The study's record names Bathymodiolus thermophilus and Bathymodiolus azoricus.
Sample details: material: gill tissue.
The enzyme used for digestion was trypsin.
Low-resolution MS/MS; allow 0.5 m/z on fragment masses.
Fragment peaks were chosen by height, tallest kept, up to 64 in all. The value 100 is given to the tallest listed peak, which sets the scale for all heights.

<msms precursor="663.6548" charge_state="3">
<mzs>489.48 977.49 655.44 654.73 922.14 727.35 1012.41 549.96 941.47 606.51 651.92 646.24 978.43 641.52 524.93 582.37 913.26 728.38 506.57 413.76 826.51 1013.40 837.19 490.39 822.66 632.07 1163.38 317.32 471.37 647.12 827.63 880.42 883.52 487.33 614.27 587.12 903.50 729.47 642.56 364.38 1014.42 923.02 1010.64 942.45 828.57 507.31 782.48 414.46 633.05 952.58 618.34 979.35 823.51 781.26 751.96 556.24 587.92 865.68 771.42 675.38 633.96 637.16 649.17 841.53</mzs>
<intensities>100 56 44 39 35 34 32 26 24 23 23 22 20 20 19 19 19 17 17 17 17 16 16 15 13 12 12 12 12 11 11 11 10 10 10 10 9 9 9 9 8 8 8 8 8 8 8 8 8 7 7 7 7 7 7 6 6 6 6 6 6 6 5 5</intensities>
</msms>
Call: HSM(ox)ELLVDAPM(ox)DMGLGIK
Confidence in the match: fair
Also possible: HSM(ox)ELLVDAPMDM(ox)GLGIK, speculative
Fragment matches (top candidate): {"y3": 317.32, "y5": 487.33, "y6": 618.34, "y8": 880.42, "y9": 977.49, "y9^2": 489.48, "y10^2": 524.93, "y11^2": 582.37, "y12^2": 632.07, "b5": 614.27, "b6": 727.35, "b6^2": 364.38, "b7": 826.51, "b7^2": 413.76, "b8": 941.47, "b8^2": 471.37, "b9": 1012.41, "b13^2": 751.96, "b15^2": 837.19, "b16^2": 865.68, "b17^2": 922.14, "b14-18^2": 771.42, "b6 13C": 728.38, "b8 13C": 942.45, "y9 13C": 978.43, "b9 13C": 1013.40}